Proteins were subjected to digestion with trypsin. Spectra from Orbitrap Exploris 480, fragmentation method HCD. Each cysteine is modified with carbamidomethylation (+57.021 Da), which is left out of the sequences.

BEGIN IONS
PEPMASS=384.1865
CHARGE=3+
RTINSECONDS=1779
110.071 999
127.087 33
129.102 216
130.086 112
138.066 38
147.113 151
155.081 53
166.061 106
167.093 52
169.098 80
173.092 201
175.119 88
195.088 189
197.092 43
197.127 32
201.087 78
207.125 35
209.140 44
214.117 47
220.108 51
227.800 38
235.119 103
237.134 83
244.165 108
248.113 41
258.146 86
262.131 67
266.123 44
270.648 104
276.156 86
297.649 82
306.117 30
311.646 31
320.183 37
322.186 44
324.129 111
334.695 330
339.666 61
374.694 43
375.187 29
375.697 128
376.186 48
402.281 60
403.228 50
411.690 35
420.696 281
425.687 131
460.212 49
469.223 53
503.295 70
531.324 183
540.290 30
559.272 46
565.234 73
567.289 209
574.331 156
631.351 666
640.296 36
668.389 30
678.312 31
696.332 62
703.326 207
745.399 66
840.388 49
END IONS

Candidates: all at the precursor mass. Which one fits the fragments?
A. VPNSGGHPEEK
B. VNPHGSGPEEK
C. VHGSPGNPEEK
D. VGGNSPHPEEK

B fits best. Series b and y, matched ions: 6 for A, 8 for B, 3 for C and 4 for D.

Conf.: 99%
Interpreted peaks:
mz,ion
110.071,imm(H)
420.696,y8++
129.102,y1-H2O
703.326,y7
147.113,y1
130.086,y1-NH3
258.146,y2-H2O
276.156,y2
469.223,y9++
460.212,y9-H2O++
840.388,y8
214.117,b2
559.272,y5
197.092,b2-NH3
411.690,y8-H2O++